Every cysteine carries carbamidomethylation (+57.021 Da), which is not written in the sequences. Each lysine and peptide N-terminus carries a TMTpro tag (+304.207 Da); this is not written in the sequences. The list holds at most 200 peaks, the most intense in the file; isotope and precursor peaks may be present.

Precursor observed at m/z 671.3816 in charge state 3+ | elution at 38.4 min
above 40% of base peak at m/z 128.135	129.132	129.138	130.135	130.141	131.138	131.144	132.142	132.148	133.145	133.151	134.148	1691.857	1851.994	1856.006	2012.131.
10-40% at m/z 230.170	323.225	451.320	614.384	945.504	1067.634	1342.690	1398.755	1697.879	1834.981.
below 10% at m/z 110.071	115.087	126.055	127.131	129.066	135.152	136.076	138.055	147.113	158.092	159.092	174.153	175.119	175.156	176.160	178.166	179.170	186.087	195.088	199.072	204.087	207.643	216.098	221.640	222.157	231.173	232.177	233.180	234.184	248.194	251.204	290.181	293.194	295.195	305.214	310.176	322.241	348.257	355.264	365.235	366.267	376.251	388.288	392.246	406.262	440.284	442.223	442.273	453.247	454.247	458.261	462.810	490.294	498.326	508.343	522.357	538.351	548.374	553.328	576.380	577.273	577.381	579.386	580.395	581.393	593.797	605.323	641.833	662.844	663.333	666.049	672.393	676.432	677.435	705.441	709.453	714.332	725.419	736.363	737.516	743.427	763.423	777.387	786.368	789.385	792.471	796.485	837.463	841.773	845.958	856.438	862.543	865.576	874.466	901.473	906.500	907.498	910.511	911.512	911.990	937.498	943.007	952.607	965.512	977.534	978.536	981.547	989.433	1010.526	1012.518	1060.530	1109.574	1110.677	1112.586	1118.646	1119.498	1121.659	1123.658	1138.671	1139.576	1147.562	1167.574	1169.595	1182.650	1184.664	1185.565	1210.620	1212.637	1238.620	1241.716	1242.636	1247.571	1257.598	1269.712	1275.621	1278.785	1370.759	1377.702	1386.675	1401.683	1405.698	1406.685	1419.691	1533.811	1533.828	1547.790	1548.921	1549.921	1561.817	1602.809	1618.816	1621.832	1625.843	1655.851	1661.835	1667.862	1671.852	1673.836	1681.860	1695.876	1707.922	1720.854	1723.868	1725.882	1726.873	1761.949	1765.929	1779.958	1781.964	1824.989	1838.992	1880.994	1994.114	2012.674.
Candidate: KQSN(deam)AMEYK - 99%
Error: -0.0 ppm
Intensity explained: 68%
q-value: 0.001
Source protein: Calnexin (Canx, P35565)
Position in protein: 508-516
Measured neutral mass: 2011.123 Da
Order not fixed by the main ion series: none
What each peak is: 451.320 is y1 +K | 614.384 is y2 +Y | 743.427 is y3 +E | 874.466 is y4 +M | 945.504 is y5 +A | 1060.530 is y6 +N(deam) | 1147.562 is y7 +S | 1275.621 is y8 +Q | 737.516 is b1 +K | 865.576 is b2 +Q | 952.607 is b3 +S | 1067.634 is b4 +N(deam) | 1138.671 is b5 +A | 1269.712 is b6 +M | 1398.755 is b7 +E | 1561.817 is b8 +Y | 725.419 is y3-18 | 1110.677 is a5 | 1241.716 is a6 | 1370.759 is a7 | 1533.828 is a8 | 2012.131 is precursor | 136.076 is imm Y | 305.214 is whole tag | 127.131 is reporter | 128.135 is reporter | 129.132 is reporter | 129.138 is reporter | 130.135 is reporter | 130.141 is reporter | 131.138 is reporter | 131.144 is reporter | 132.142 is reporter | 132.148 is reporter | 133.145 is reporter | 133.151 is reporter | 134.148 is reporter | 135.152 is reporter

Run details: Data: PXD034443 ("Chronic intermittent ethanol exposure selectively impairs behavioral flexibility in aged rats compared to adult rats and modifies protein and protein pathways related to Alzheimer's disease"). Taxon: Rattus norvegicus. Young adult (8 weeks) and aged (70 weeks) rats received ethanol or water by gavage every other day ten times, then were tested for spatial memory and behavioral flexibility. Hippocampal proteomes and phosphoproteomes were compared between ethanol- and water-treated rats within each age group using TMTpro multiplexing, with one plex per age group fractionated into many runs. Experimental condition: material: hippocampus; time: aged (70 weeks old at start); tmt mix: ethanol gavage and water gavage rats; fraction: 6. Proteolysis: trypsin. MS instrument: Q Exactive HF.